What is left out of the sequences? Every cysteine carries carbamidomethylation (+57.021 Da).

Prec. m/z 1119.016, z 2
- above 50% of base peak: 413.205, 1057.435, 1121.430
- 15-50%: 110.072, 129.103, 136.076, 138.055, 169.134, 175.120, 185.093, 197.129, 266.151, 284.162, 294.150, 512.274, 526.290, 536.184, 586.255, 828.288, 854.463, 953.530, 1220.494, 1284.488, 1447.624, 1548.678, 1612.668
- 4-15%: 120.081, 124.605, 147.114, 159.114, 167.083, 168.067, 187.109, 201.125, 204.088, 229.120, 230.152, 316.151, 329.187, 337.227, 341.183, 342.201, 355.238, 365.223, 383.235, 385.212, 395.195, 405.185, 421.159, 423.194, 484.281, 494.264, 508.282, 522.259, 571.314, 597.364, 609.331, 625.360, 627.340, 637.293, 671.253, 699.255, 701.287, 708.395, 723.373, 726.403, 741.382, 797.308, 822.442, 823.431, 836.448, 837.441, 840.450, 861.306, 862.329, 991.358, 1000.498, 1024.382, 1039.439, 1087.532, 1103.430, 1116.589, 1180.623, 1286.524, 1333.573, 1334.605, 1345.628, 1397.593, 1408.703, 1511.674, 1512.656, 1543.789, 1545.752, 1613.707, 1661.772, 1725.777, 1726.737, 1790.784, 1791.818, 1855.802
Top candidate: VPSVELTNLYPYCDYEM[Oxidation]K
Probability: 0.99
Competing matches: -
Modifications: oxidation on M17 | Backbone bonds with an ion: 16 of 17 | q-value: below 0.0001 | From protein: Integrin beta-4 (ITGB4, P16144) | Position in protein: 1178-1195 | Protein's organism: Homo sapiens | Order not fixed by the main ion series: V1-P2
Peak assignments: 129.103 y1-H2O, 136.076 Y immonium, 147.114 y1, 169.134 a2, 197.129 b2, 230.152 y2-CH4SO, 266.151 b3-H2O, 284.162 b3, 294.150 y2, 316.151 SVE internal, 342.201 VEL internal, 355.238 a4, 365.223 b4-H2O, 383.235 b4, 405.185 y3-H2O, 413.205 PSVE internal, 421.159 PYC internal, 423.194 y3, 484.281 a5, 494.264 b5-H2O, 512.274 b5, 522.259 y4-CH4SO, 526.290 PSVEL internal, 536.184 PYCD internal, 586.255 y4, 597.364 a6, 625.360 b6, 627.340 PSVELT internal, 701.287 y5, 708.395 b7-H2O, 726.403 b7, 822.442 b8-H2O, 823.431 b8-NH3, 828.288 PYCDYE internal, 840.450 b8, 861.306 y6, 953.530 b9, 1024.382 y7, 1057.435 y8-CH4SO, 1103.430 y8-H2O, 1116.589 b10, 1121.430 y8, 1220.494 y9-CH4SO, 1284.488 y9, 1397.593 y10, 1447.624 y11-CH4SO, 1548.678 y12-CH4SO, 1612.668 y12, 1725.777 y13

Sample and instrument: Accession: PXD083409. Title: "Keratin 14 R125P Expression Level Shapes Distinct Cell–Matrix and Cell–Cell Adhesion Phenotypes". The sample material stems from Homo sapiens. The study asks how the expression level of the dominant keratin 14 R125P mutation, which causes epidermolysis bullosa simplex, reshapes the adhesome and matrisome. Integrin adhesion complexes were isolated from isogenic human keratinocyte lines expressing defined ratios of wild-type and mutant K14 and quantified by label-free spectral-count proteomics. The proteins underwent trypsin digestion. MS used: Q Exactive HF.